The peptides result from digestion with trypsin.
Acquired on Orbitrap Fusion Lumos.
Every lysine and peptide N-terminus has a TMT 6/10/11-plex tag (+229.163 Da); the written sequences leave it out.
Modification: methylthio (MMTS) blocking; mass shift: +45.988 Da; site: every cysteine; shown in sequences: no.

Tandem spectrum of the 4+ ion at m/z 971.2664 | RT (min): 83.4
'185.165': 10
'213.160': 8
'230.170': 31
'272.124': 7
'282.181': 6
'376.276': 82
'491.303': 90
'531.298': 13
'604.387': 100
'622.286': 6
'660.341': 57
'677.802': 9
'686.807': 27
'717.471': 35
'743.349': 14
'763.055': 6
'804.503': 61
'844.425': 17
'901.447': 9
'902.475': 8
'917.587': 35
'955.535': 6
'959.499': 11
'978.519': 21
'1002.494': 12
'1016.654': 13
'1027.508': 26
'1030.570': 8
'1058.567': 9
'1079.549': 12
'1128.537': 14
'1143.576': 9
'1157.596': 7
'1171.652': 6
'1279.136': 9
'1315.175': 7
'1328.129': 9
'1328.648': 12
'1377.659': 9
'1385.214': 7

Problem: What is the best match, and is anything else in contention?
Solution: ATEEPSGTGS(ph)DELIKSDQVNGVLVLSLLDK - very likely

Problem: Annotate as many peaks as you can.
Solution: 376.28 -> y1; 491.30 -> y2; 604.39 -> y3; 717.47 -> y4; 804.50 -> y5; 917.59 -> y6; 1016.65 -> y7; 531.30 -> b3; 660.34 -> b4; 844.43 -> b6; 901.45 -> b7; 1002.49 -> b8; 1027.51 -> b15²⁺; 1128.54 -> b17²⁺; 978.52 -> b15-H3PO4²⁺; 1079.55 -> b17-H3PO4²⁺; 1143.58 -> b18-H3PO4²⁺; 185.17 -> internal VL-CO; 213.16 -> internal VL; 230.17 -> intact tag

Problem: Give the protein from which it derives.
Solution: Caveolae-associated protein 1 (Cavin1, O54724), residues 33 to 62.